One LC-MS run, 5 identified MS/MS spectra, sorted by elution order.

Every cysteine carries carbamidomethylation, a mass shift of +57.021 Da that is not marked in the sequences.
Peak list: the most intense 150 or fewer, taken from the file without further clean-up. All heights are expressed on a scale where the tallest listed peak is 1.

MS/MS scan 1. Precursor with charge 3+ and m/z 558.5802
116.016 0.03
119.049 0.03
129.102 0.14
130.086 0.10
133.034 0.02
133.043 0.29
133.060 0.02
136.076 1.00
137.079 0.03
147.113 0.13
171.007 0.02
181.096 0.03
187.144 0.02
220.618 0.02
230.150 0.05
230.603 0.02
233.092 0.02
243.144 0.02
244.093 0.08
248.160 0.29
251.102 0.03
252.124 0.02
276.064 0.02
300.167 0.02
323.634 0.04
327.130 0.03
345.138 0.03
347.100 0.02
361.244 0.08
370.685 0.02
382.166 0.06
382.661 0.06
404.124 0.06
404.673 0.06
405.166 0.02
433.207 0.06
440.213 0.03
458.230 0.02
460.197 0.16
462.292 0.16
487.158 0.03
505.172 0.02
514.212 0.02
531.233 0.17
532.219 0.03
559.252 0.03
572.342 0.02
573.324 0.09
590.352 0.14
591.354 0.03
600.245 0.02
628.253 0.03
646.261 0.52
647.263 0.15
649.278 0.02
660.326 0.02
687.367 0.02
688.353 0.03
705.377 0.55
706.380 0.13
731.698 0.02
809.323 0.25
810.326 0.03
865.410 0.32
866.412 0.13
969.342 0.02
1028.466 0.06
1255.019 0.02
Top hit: K[GG]GCADYCN[Deamidated]QTITK, 0.90
Mods: a diglycine remnant of ubiquitin on K1 and deamidation on N8 | Monoisotopic mass: 1672.7185 Da | Order not shown by the fragments: K1-G2
Matched peaks: y_1-H2O 129.102, y_1-NH3 130.086, C(cam) immonium 133.043, Y immonium 136.076, Y immonium 13C 137.079, y_1 147.113, y_2-H2O 230.150, b_3++ 230.603, internal-N[Deamidated]Q 244.093, y_2 248.160, internal-CN[Deamidated] 276.064, b_2 300.167, b_5++ 323.634, internal-N[Deamidated]QT-H2O 327.130, internal-N[Deamidated]QT 345.138, internal-CAD 347.100, y_3 361.244, internal-CN[Deamidated]Q 404.124, b_6++ 405.166, y_7++ 433.207, b_3 460.197, y_4 462.292, internal-CN[Deamidated]QT 505.172, b_4-NH3 514.212, b_4 531.233, y_5-H2O 572.342, y_5-NH3 573.324, y_5 590.352, y_5 13C 591.354, b_5-H2O 628.253, b_5 646.261, b_5 13C 647.263, y_6-H2O 687.367, y_6-NH3 688.353, y_6 705.377, y_6 13C 706.380, b_6 809.323, b_6 13C 810.326, y_7 865.410, y_7 13C 866.412, y_8 1028.466

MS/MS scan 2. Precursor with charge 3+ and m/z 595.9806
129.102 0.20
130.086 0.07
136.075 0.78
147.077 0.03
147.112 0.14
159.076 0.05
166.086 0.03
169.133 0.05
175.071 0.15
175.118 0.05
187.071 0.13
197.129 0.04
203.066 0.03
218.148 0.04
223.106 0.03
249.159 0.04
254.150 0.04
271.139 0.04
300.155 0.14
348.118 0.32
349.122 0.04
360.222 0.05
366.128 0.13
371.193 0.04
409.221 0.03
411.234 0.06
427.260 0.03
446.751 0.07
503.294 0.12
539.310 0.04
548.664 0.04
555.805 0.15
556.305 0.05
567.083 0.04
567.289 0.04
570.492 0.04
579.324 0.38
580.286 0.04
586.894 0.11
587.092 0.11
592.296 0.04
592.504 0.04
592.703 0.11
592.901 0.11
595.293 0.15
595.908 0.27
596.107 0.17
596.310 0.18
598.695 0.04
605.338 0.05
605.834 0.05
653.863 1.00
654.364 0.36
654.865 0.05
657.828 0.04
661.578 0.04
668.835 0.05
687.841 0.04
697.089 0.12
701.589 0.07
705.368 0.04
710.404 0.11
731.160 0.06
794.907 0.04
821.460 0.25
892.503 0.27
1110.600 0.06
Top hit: DSYLPVGSHNLK[GG]AAAK as its M+1 isotope, 0.99
Mods: a diglycine remnant of ubiquitin on K12 | Monoisotopic mass: 1783.9217 Da | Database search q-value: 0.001 | Order not shown by the fragments: D1-S2, G7-L11
Matched peaks: y_1-H2O 129.102, y_1-NH3 130.086, Y immonium 136.075, y_1 147.112, internal-PV-CO 169.133, a_2 175.071, internal-PV 197.129, b_2 203.066, y_2 218.148, internal-PVG 254.150, b_3-H2O 348.118, b_3-H2O 13C 349.122, y_4 360.222, b_3 366.128, y_10++ 555.805, y_10++ 13C 556.305, b_11++ 592.296, y_11++ 605.338, y_11++ 13C 605.834, y_12++ 653.863, y_12++ 13C 654.364, y_12++ 13C2 654.865, y_13++ 710.404, y_10 1110.600

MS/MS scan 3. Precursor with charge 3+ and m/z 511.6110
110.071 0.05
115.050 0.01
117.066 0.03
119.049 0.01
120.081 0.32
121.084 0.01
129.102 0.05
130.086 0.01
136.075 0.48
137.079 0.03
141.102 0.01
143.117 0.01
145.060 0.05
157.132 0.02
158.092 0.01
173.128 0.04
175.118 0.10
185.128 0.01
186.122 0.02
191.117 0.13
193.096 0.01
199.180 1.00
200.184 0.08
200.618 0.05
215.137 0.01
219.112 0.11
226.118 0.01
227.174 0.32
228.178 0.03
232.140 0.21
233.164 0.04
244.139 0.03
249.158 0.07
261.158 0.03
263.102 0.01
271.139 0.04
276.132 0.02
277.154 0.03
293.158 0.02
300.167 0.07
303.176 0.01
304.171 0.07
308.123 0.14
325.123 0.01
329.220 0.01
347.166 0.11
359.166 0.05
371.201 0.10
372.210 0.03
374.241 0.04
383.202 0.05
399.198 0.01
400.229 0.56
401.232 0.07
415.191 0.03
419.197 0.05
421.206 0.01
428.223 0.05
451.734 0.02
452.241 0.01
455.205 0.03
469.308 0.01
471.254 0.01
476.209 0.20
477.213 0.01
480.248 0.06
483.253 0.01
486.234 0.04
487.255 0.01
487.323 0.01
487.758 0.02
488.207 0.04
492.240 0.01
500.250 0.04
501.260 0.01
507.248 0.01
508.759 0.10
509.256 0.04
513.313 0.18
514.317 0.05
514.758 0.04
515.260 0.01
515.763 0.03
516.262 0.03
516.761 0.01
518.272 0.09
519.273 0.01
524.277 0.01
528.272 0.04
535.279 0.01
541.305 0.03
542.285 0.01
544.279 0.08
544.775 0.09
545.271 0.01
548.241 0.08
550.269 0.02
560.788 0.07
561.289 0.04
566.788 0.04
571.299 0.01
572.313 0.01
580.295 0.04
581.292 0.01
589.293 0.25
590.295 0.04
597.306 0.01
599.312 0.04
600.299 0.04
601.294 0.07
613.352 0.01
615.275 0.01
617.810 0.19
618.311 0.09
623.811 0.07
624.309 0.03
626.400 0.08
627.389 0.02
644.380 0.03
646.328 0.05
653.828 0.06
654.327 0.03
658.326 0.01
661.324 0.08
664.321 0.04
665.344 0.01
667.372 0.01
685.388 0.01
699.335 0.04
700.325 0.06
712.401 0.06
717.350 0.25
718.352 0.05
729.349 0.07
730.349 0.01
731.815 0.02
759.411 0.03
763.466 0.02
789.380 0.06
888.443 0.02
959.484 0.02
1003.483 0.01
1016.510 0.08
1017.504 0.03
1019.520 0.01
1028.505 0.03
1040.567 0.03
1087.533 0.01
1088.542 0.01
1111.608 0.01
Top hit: SGYLAGDK[GG]LLPQR as its M+1 isotope, 0.99
Mods: a diglycine remnant of ubiquitin on K8 | Monoisotopic mass: 1530.8154 Da | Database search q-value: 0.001 | Order not shown by the fragments: S1-G2, G6-K8
Matched peaks: a_2 117.066, Y immonium 136.075, Y immonium 13C 137.079, b_2 145.060, y_1-NH3 158.092, y_1 175.118, y_3++ 200.618, y_2 303.176, b_3 308.123, y_3-NH3 383.202, y_3 400.229, y_3 13C 401.232, internal-GDK[GG] 415.191, b_4 421.206, internal-K[GG]LL 469.308, internal-DK[GG]L 471.254, b_5 492.240, y_4 513.313, y_4 13C 514.317, internal-GDK[GG]L 528.272, y_5 626.400, b_9 1019.520, y_9 1111.608

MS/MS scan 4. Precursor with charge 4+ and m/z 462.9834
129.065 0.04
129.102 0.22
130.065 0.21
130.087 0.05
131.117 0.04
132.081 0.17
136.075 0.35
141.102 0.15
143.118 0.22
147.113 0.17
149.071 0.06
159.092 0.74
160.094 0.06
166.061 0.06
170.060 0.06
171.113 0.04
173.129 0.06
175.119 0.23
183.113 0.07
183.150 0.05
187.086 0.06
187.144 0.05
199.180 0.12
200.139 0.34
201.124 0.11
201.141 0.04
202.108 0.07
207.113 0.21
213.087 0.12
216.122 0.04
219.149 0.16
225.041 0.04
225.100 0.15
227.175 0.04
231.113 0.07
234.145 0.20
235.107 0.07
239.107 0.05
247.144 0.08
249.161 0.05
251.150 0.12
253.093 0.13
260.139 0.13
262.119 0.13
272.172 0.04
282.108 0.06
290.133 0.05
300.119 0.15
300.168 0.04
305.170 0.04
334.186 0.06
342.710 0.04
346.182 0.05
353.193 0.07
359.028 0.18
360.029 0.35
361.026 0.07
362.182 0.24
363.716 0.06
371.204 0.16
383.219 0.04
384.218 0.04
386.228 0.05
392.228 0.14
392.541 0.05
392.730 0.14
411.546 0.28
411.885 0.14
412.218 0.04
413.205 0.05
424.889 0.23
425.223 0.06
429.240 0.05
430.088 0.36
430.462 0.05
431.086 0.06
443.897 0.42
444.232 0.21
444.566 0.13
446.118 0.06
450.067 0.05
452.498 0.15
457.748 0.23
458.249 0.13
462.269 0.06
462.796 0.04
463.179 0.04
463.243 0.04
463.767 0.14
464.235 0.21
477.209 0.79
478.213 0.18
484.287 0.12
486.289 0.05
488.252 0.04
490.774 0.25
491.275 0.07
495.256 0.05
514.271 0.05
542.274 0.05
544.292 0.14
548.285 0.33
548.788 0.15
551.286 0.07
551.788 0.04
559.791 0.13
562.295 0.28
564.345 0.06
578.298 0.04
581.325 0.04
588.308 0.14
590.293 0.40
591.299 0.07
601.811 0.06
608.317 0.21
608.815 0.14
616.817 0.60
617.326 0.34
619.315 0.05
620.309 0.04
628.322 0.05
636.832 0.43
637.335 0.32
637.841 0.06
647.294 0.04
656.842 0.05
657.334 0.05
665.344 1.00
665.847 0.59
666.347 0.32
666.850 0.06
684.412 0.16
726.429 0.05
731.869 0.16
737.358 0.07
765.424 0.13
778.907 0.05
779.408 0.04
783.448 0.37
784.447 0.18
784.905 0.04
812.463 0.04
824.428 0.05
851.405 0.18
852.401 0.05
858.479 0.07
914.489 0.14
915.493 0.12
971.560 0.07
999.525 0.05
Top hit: LPDSYATWMGK[GG]IHSK as its M+1 isotope, 0.99
Mods: a diglycine remnant of ubiquitin on K11 | Monoisotopic mass: 1846.9036 Da | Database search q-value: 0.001 | Order not shown by the fragments: L1-S4, A6-W8
Matched peaks: y_1-H2O 129.102, y_1-NH3 130.087, Y immonium 136.075, y_1 147.113, W immonium 159.092, W immonium 13C 160.094, a_2 183.150, y_2 234.145, internal-PDS-H2O 282.108, internal-PDS 300.119, y_3-H2O 353.193, y_5++ 363.716, y_3 371.204, y_6-H2O++ 383.219, y_6++ 392.228, y_6++ 13C 392.730, b_4 413.205, y_10+++ 424.889, y_10+++ 13C 425.223, y_7++ 457.748, y_7++ 13C 458.249, y_4 484.287, y_8-NH3++ 542.274, internal-MGK[GG]I 544.292, y_10-NH3++ 628.322, y_10++ 636.832, y_10++ 13C 637.335, y_10++ 13C2 637.841, y_5 726.429, y_6 783.448, y_6 13C 784.447, b_14++ 851.405, y_7 914.489, y_7 13C 915.493

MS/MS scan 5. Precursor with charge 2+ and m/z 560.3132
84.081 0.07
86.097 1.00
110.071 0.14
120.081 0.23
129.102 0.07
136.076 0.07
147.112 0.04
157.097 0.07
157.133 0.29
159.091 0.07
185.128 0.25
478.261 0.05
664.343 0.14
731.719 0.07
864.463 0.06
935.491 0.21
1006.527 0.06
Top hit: LAASLWLW[Dioxidation]K, 0.85; or LAASLW[Dioxidation]LWK, 0.05
Localization is not certain.
Mods: dioxidation on W8 | Monoisotopic mass: 1118.6124 Da | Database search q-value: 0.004 | Order not shown by the fragments: S4-L5, L7-W8
Matched peaks for the leading candidate: K-NH3 immonium 84.081, L/I immonium 86.097, y_1-H2O 129.102, y_1 147.112, a_2 157.133, W immonium 159.091, b_2 185.128, y_3 478.261, y_4 664.343, y_6 864.463, y_7 935.491, y_8 1006.527

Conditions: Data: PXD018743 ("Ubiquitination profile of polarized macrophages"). The sample derives from Mus musculus. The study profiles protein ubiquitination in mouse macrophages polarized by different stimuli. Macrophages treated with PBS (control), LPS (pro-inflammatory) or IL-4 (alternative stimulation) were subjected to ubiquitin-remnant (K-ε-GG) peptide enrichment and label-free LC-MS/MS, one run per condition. Conditions of this sample: material: macrophages; treatment: vehicle (PBS); extract: K-ε-GG ubiquitin remnant peptide enrichment. Proteolytic enzyme: trypsin. Fragmentation was carried out by HCD, with Q Exactive as the instrument.